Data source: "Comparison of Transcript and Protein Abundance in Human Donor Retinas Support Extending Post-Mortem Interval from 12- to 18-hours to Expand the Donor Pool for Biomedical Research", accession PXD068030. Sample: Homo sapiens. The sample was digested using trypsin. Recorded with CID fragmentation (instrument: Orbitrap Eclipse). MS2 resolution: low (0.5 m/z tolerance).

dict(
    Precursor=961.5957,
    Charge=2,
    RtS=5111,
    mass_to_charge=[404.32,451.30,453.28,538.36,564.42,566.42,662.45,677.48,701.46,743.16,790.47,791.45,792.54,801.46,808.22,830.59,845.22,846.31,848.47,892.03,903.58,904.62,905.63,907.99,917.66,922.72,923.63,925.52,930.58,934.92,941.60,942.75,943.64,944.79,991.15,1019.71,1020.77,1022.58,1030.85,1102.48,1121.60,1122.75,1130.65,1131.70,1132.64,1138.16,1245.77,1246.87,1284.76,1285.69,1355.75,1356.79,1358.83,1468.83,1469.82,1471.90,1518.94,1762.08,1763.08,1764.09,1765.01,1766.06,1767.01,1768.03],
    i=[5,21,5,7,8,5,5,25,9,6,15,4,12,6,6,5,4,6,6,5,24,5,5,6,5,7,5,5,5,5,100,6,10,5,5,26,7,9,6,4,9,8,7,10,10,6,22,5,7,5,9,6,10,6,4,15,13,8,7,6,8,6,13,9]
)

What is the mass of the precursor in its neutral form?
1921.177 Da, found by subtracting 1.00728 from the m/z and multiplying the difference by 2.

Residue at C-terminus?
That is lysine (K).

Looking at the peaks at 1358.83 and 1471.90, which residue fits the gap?
A difference of 113.07 is observed; it matches leucine or isoleucine (L/I), residue mass 113.08.

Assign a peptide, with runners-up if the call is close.
(tmtpro)-VSGELIGGLDIIK(tmtpro)
ID confidence: 0.99

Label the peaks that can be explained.
404.32: b1
451.30: y1
564.42: y2
677.48: y3 or b4
790.47: b5
791.45: b5 M+1
792.54: y4
903.58: b6
904.62: b6 M+1
905.63: y5
1019.71: y7
1020.77: y7 M+1
1130.65: b9
1132.64: y8
1245.77: b10 or y9
1358.83: b11
1471.90: b12
1518.94: y12